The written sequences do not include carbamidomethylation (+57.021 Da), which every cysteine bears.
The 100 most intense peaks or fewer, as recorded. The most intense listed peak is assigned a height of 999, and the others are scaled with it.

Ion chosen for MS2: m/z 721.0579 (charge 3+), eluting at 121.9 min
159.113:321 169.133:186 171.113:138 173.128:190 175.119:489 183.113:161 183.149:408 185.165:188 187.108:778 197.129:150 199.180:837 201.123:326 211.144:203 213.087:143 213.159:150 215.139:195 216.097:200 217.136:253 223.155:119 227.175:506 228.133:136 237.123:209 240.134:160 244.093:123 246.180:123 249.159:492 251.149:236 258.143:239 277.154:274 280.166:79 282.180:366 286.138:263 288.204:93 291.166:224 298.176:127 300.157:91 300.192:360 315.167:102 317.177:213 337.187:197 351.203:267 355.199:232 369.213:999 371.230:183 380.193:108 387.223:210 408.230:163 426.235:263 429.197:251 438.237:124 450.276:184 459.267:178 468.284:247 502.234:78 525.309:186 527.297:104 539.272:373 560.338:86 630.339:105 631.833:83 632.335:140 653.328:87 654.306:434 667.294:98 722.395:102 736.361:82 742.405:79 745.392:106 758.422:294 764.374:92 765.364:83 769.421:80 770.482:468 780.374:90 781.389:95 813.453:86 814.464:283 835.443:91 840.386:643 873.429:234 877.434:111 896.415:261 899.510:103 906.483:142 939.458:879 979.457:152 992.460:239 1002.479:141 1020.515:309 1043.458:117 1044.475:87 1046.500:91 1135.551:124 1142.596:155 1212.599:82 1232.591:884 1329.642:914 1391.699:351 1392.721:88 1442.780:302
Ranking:
  YLIHLEHLNEEPLSQVVK (strong)
Molecular formula: C99H157N25O29 | Mass error: -2.8 ppm | Species: Schistosoma mansoni
Annotation: y3++ (173.13); y2 (246.18); a2 (249.16); b2 (277.15); b4 (527.30); y5 (560.34); b10++ (631.83); b12-NH3++ (736.36); b6 (769.42); y7 (770.48); y8 (899.51); b7 (906.48); y10 (1142.60); b11 (1391.70); y12 (1392.72)

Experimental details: Sample organism: Schistosoma mansoni. The digestion used trypsin.